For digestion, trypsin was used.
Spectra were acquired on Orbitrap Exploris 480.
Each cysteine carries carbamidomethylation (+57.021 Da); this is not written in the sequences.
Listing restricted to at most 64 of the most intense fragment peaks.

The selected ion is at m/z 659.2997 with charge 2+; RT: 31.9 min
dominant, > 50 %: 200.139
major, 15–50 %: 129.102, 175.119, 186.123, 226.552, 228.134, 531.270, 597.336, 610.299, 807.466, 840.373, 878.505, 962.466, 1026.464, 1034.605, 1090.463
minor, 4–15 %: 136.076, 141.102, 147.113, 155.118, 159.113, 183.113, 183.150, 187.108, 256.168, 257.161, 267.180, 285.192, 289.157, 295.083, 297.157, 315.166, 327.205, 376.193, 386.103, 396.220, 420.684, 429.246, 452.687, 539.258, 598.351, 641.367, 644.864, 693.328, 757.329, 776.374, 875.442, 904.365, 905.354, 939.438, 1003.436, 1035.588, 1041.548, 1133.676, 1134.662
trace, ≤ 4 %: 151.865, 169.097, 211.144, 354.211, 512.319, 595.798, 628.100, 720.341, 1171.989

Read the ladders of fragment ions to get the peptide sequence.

The precursor m/z of 659.2997 at charge 2+ translates to a neutral mass of 1316.585 Da.

y series | from C-terminus | start H2O + H+ (19.018):
y1 175.119: +156.101 = R
y3 376.193: +201.074 = a gap that may be N + S (this step gives no order)
y4 539.258: +163.065 = Y
y5 610.299: +71.041 = A
y6 757.329: +147.030 = M(+15.99)
y7 904.365: +147.036 = M(+15.99)
y8 1003.436: +99.071 = V
y9 1090.463: +87.027 = S
What is left from the last y ion to MH+: 227.13 = a gap that may be A + R, or L/I + N, or Q + V (this step gives no order)

Here is the b series, read from the N-terminus and starting from a proton (1.007):
b2 228.134: +227.127 = a gap that may be A + R, or L/I + N, or Q + V (this step gives no order)
b3 315.166: +87.032 = S

From these steps alone: <227.127>SVM[Oxidation]M[Oxidation]AY<201.074>R.

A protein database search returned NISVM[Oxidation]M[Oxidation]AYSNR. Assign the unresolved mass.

227.127 Da is NI, whose residues add up to 227.127.
201.074 Da is SN, whose residues add up to 201.075.
Its calculated mass is 1316.585 Da, and the precursor gives 1316.585.

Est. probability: 99%
Interpreted peaks: 200.139 [a2] | 1026.464 [y9-CH4SO] | 228.134 [b2] | 1090.463 [y9] | 610.299 [y5] | 175.119 [y1] | 904.365 [y7] | 757.329 [y6] | 297.157 [b3-H2O] | 452.687 [y7^2] | 539.258 [y4] | 376.193 [y3] | 939.438 [y8-CH4SO] | 693.328 [y6-CH4SO] | 315.166 [b3] | 136.076 [Imm-Y] | 420.684 [y7-CH4SO^2] | 1003.436 [y8] | 396.220 [b4-H2O]